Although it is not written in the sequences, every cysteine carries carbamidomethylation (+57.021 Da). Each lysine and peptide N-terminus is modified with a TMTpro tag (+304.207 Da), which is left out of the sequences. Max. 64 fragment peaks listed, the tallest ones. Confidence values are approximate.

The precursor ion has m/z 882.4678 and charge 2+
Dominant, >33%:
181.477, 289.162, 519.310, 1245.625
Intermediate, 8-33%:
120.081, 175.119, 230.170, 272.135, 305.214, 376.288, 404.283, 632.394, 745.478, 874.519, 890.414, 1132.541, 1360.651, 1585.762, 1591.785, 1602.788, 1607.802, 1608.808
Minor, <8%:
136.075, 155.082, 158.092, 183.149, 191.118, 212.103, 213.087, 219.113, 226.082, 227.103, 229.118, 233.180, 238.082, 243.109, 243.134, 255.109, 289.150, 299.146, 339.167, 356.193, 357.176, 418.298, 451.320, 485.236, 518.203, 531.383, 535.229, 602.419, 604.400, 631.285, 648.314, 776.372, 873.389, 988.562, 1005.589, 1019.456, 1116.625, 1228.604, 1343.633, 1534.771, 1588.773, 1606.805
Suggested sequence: VDILENQLMDNR
Certainty: 99%
PTMs: only the fixed ones
Elemental formula: C68[13C]7H127N19[15N]2O25S
Monoisotopic mass: 1762.9208 Da
Mass error: +0.1 ppm
Intensity explained: 60%
Bond coverage: 10 of 11
Protein match: Glutathione S-transferase Mu 7 (Gstm7, Q80W21)
Residues: 97-108
Neutral mass: 1762.921 Da
Order taken from the database: M9-D10
Annotation:
175.119 y1
289.162 y2
535.229 y4
648.314 y5
776.372 y6
890.414 y7
1019.456 y8
1132.541 y9
1245.625 y10
1360.651 y11
404.283 b1
519.310 b2
632.394 b3
745.478 b4
874.519 b5
988.562 b6
1116.625 b7
158.092 y1-17
272.135 y2-17
518.203 y4-17
631.285 y5-17
873.389 y7-17
1228.604 y10-17
1343.633 y11-17
376.288 a1
604.400 a3
229.118 DI internal
243.109 NQ internal
243.134 LE internal
339.167 LEN-18 internal
356.193 NQL internal
357.176 LEN internal
485.236 LENQ internal
305.214 tag ion

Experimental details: The study covers Homo sapiens and Mus musculus. Conditions of this sample: run type: fraction series; material: hippocampus; tmt channels: wild type and Crbn knockout mice (4 each); fraction: 4. The protease here was trypsin. Tandem mass spectra were obtained on Orbitrap Eclipse by means of HCD fragmentation.